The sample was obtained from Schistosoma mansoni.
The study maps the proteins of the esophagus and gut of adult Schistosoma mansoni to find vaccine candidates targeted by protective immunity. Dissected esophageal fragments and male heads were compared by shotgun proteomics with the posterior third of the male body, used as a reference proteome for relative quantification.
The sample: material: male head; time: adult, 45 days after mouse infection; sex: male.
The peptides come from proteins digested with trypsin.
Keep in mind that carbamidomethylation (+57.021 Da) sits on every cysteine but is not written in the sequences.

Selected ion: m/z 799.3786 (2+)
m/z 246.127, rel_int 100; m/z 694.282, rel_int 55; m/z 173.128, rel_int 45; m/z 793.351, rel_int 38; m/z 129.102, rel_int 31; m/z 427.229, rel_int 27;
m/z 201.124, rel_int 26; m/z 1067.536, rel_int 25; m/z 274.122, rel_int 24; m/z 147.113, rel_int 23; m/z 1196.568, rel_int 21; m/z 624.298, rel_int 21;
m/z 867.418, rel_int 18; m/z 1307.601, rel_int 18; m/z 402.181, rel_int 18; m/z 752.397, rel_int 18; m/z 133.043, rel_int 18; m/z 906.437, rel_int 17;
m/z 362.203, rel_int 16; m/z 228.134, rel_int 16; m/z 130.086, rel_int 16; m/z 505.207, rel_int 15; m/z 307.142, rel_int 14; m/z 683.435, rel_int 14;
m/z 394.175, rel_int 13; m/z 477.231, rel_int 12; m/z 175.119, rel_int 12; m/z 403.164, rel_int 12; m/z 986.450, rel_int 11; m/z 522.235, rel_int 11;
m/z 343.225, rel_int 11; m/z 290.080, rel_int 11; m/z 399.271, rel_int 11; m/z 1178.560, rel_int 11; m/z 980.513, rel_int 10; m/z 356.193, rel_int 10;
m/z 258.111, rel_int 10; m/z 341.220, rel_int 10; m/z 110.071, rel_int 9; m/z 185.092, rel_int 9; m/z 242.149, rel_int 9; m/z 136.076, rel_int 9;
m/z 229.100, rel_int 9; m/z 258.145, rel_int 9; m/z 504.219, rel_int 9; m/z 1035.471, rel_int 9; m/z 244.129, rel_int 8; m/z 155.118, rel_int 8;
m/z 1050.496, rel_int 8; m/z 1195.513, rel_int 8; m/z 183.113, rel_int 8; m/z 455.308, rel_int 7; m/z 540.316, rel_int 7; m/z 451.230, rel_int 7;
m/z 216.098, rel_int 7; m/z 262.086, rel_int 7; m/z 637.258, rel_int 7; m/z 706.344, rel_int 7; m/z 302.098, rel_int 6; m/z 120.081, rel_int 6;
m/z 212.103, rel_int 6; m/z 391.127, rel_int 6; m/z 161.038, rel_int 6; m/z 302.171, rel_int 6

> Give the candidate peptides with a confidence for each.
CLQESIDKFDSQK, high

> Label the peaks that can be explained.
120.081 is Imm-F; 129.102 is y1-18; 130.086 is y1-17; 133.043 is a1; 147.113 is y1; 246.127 is a2; 258.145 is y2-17; 274.122 is b2; 362.203 is y3; 402.181 is b3; 477.231 is y4; 624.298 is y5; 752.397 is y6; 867.418 is y7; 980.513 is y8; 1067.536 is y9; 1178.560 is y10-18; 1196.568 is y10; 1307.601 is y11-17
Another precursor seems to contribute: SITTCELVGDQSCK, charge 2, m/z 799.36; its peaks: 201.124 is b2; 302.171 is b3; 307.142 is y2; 394.175 is y3; 522.235 is y4; 637.258 is y5; 694.282 is y6; 793.351 is y7; 906.437 is y8; 1035.471 is y9; 1195.513 is y10